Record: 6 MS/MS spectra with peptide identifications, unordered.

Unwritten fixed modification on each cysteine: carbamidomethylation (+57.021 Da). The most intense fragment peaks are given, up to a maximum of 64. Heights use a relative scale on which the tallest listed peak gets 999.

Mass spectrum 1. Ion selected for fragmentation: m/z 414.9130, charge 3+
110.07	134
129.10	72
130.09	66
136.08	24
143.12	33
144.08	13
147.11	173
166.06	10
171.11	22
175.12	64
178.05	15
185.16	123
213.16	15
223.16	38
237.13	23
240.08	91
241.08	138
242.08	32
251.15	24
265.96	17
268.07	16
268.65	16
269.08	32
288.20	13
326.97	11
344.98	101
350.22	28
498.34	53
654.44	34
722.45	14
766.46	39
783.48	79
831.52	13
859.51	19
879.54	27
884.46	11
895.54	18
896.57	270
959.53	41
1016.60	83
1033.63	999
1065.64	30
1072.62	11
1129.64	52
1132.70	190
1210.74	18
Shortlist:
#1 LGLAM(+15.99)ERPLVK: high
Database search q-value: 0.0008; Precursor neutral mass: 1241.717 Da
Assignments:
110.07	134	?
129.10	72	y1-H2O
130.09	66	y1-NH3
136.08	24	?
143.12	33	a2
144.08	13	?
147.11	173	y1
166.06	10	?
171.11	22	b2
175.12	64	?
178.05	15	?
185.16	123	?
213.16	15	?
223.16	38	?
237.13	23	?
240.08	91	?
241.08	138	?
242.08	32	?
251.15	24	?
265.96	17	?
268.07	16	?
268.65	16	?
269.08	32	?
288.20	13	?
326.97	11	?
344.98	101	?
350.22	28	?
498.34	53	?
654.44	34	?
722.45	14	?
766.46	39	?
783.48	79	?
831.52	13	?
859.51	19	?
879.54	27	?
884.46	11	b8
895.54	18	?
896.57	270	?
959.53	41	y8
1016.60	83	?
1033.63	999	?
1065.64	30	y10-CH4SO
1072.62	11	y9
1129.64	52	y10
1132.70	190	?
1210.74	18	?

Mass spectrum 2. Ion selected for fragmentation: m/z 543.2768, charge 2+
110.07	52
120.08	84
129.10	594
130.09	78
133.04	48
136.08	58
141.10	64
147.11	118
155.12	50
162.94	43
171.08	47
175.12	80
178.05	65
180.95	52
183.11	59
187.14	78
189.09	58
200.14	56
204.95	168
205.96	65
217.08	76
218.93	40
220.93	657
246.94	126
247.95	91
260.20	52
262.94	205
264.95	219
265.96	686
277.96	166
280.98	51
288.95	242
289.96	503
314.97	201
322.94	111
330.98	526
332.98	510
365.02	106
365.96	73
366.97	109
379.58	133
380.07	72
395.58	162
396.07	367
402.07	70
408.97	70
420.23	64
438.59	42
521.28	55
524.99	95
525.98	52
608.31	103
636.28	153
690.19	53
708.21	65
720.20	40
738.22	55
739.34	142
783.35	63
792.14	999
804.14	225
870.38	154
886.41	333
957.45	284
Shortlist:
#1 KAFMSTCLK: high
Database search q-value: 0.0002; Precursor neutral mass: 1084.539 Da
Assignments:
110.07	52	?
120.08	84	imm(F)
129.10	594	y1-H2O
130.09	78	y1-NH3
133.04	48	imm(C(cam))
136.08	58	?
141.10	64	?
147.11	118	y1
155.12	50	?
162.94	43	?
171.08	47	?
175.12	80	?
178.05	65	?
180.95	52	?
183.11	59	b2-NH3
187.14	78	?
189.09	58	?
200.14	56	b2
204.95	168	?
205.96	65	?
217.08	76	?
218.93	40	?
220.93	657	?
246.94	126	?
247.95	91	?
260.20	52	y2
262.94	205	?
264.95	219	?
265.96	686	?
277.96	166	?
280.98	51	?
288.95	242	?
289.96	503	?
314.97	201	?
322.94	111	?
330.98	526	?
332.98	510	?
365.02	106	?
365.96	73	?
366.97	109	?
379.58	133	?
380.07	72	?
395.58	162	?
396.07	367	?
402.07	70	?
408.97	70	?
420.23	64	y3
438.59	42	?
521.28	55	y4
524.99	95	?
525.98	52	?
608.31	103	y5
636.28	153	?
690.19	53	?
708.21	65	?
720.20	40	?
738.22	55	?
739.34	142	y6
783.35	63	?
792.14	999	?
804.14	225	?
870.38	154	?
886.41	333	y7
957.45	284	y8

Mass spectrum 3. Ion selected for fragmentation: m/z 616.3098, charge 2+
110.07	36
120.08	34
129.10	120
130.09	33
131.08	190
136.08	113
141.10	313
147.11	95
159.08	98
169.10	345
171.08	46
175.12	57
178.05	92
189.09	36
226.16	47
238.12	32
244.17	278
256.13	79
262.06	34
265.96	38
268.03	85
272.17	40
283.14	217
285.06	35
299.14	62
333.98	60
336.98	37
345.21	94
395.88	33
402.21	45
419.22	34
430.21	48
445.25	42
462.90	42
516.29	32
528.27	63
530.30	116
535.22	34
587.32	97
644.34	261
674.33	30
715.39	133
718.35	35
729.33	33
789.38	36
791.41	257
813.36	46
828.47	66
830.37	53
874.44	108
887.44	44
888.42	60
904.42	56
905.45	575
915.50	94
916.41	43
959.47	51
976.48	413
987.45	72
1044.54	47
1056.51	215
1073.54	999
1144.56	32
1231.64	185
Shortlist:
#1 SAPANFNGQTPK: very high
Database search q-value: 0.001; Precursor neutral mass: 1230.605 Da
Assignments:
110.07	36	?
120.08	34	imm(F)
129.10	120	y1-H2O
130.09	33	y1-NH3
131.08	190	a2
136.08	113	?
141.10	313	internal AP-CO
147.11	95	y1
159.08	98	b2
169.10	345	internal AP
171.08	46	?
175.12	57	?
178.05	92	?
189.09	36	?
226.16	47	y2-H2O
238.12	32	b3-H2O
244.17	278	y2
256.13	79	b3
262.06	34	?
265.96	38	?
268.03	85	?
272.17	40	?
283.14	217	internal PAN
285.06	35	?
299.14	62	?
333.98	60	?
336.98	37	?
345.21	94	y3
395.88	33	?
402.21	45	?
419.22	34	?
430.21	48	?
445.25	42	?
462.90	42	?
516.29	32	?
528.27	63	y10-H2O^2+
530.30	116	y5
535.22	34	?
587.32	97	?
644.34	261	y6
674.33	30	?
715.39	133	?
718.35	35	?
729.33	33	?
789.38	36	?
791.41	257	y7
813.36	46	?
828.47	66	?
830.37	53	?
874.44	108	?
887.44	44	y8-H2O
888.42	60	y8-NH3
904.42	56	?
905.45	575	y8
915.50	94	?
916.41	43	?
959.47	51	y9-NH3
976.48	413	y9
987.45	72	?
1044.54	47	?
1056.51	215	y10-NH3
1073.54	999	y10
1144.56	32	y11
1231.64	185	?

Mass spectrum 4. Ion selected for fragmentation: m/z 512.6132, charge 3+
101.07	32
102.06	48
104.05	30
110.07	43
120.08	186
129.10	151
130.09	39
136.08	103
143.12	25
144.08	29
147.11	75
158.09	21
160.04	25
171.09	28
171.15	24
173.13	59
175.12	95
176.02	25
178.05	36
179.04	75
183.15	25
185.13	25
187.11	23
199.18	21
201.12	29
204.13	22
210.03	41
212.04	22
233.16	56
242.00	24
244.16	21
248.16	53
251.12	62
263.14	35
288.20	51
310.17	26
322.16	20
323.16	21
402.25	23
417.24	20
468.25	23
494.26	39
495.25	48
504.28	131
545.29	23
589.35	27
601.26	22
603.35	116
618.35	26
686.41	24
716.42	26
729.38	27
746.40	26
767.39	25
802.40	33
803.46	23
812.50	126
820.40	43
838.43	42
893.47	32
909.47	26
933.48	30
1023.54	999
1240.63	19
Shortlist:
#1 KTVSESTSLVSEIR: very high
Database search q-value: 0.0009; Precursor neutral mass: 1534.818 Da
Assignments:
101.07	32	?
102.06	48	imm(E)
104.05	30	?
110.07	43	?
120.08	186	?
129.10	151	?
130.09	39	?
136.08	103	?
143.12	25	?
144.08	29	?
147.11	75	?
158.09	21	y1-NH3
160.04	25	?
171.09	28	?
171.15	24	?
173.13	59	?
175.12	95	y1
176.02	25	?
178.05	36	?
179.04	75	?
183.15	25	?
185.13	25	?
187.11	23	?
199.18	21	?
201.12	29	?
204.13	22	?
210.03	41	?
212.04	22	?
233.16	56	?
242.00	24	?
244.16	21	?
248.16	53	?
251.12	62	?
263.14	35	?
288.20	51	y2
310.17	26	?
322.16	20	?
323.16	21	?
402.25	23	?
417.24	20	y3
468.25	23	?
494.26	39	?
495.25	48	?
504.28	131	y4
545.29	23	b5
589.35	27	?
601.26	22	?
603.35	116	y5
618.35	26	?
686.41	24	?
716.42	26	y6
729.38	27	?
746.40	26	?
767.39	25	?
802.40	33	b8-H2O
803.46	23	y7
812.50	126	?
820.40	43	b8
838.43	42	?
893.47	32	?
909.47	26	?
933.48	30	b9
1023.54	999	?
1240.63	19	?

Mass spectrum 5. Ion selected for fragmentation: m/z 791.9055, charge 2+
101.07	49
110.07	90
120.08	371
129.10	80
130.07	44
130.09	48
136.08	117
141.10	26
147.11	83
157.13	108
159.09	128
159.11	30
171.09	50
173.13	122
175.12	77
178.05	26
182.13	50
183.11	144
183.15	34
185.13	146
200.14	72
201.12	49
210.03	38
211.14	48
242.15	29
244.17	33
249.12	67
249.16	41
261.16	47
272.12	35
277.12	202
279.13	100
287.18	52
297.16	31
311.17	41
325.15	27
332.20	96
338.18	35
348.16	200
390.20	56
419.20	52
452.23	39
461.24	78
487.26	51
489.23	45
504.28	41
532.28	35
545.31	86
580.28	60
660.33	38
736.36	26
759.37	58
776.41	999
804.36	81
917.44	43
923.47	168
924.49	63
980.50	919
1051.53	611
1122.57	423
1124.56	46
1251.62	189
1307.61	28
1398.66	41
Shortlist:
#1 ALFEAAGFPVQNYR: very high
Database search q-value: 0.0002; Precursor neutral mass: 1581.796 Da
Assignments:
101.07	49	imm(Q)
110.07	90	?
120.08	371	imm(F)
129.10	80	?
130.07	44	?
130.09	48	?
136.08	117	imm(Y)
141.10	26	?
147.11	83	?
157.13	108	a2
159.09	128	?
159.11	30	?
171.09	50	?
173.13	122	?
175.12	77	y1
178.05	26	?
182.13	50	?
183.11	144	?
183.15	34	?
185.13	146	b2
200.14	72	?
201.12	49	?
210.03	38	?
211.14	48	?
242.15	29	?
244.17	33	?
249.12	67	internal FE-CO
249.16	41	?
261.16	47	internal LF
272.12	35	internal EAA
277.12	202	internal FE
279.13	100	?
287.18	52	?
297.16	31	?
311.17	41	?
325.15	27	?
332.20	96	b3
338.18	35	y2
348.16	200	internal FEA
390.20	56	internal LFE
419.20	52	internal FEAA
452.23	39	y3
461.24	78	b4
487.26	51	?
489.23	45	?
504.28	41	a5
532.28	35	b5
545.31	86	?
580.28	60	y4
660.33	38	b7
736.36	26	?
759.37	58	y6-NH3
776.41	999	y6
804.36	81	?
917.44	43	?
923.47	168	y7
924.49	63	?
980.50	919	y8
1051.53	611	y9
1122.57	423	y10
1124.56	46	?
1251.62	189	y11
1307.61	28	?
1398.66	41	?

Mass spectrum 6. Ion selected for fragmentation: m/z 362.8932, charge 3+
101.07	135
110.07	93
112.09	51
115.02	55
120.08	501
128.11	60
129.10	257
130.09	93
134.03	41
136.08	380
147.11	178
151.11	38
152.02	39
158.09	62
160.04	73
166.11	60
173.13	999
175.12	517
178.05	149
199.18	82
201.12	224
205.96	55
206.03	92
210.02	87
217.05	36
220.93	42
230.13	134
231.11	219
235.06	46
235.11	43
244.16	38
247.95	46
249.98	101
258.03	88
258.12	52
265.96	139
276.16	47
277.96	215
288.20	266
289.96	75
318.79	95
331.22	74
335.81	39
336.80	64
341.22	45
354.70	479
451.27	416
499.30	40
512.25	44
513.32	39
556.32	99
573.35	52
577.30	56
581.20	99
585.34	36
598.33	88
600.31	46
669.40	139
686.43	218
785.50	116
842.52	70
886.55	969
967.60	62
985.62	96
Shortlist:
#1 TVTVLIERR: very high
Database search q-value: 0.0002; Precursor neutral mass: 1085.658 Da
Assignments:
101.07	135	?
110.07	93	?
112.09	51	imm(R-NH3)
115.02	55	?
120.08	501	?
128.11	60	?
129.10	257	?
130.09	93	?
134.03	41	?
136.08	380	?
147.11	178	?
151.11	38	?
152.02	39	?
158.09	62	y1-NH3
160.04	73	?
166.11	60	y2^2+
173.13	999	a2
175.12	517	y1
178.05	149	?
199.18	82	?
201.12	224	b2
205.96	55	?
206.03	92	?
210.02	87	?
217.05	36	?
220.93	42	?
230.13	134	?
231.11	219	?
235.06	46	?
235.11	43	?
244.16	38	?
247.95	46	?
249.98	101	?
258.03	88	?
258.12	52	?
265.96	139	?
276.16	47	?
277.96	215	?
288.20	266	?
289.96	75	?
318.79	95	?
331.22	74	y2
335.81	39	?
336.80	64	?
341.22	45	?
354.70	479	?
451.27	416	?
499.30	40	?
512.25	44	?
513.32	39	?
556.32	99	y4-NH3
573.35	52	y4
577.30	56	?
581.20	99	?
585.34	36	?
598.33	88	?
600.31	46	?
669.40	139	y5-NH3
686.43	218	y5
785.50	116	y6
842.52	70	?
886.55	969	y7
967.60	62	y8-H2O
985.62	96	y8

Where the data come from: The proteins underwent trypsin digestion. These are deconvoluted peaks, so an ion of higher charge, the precursor included, can appear at its 1+ m/z.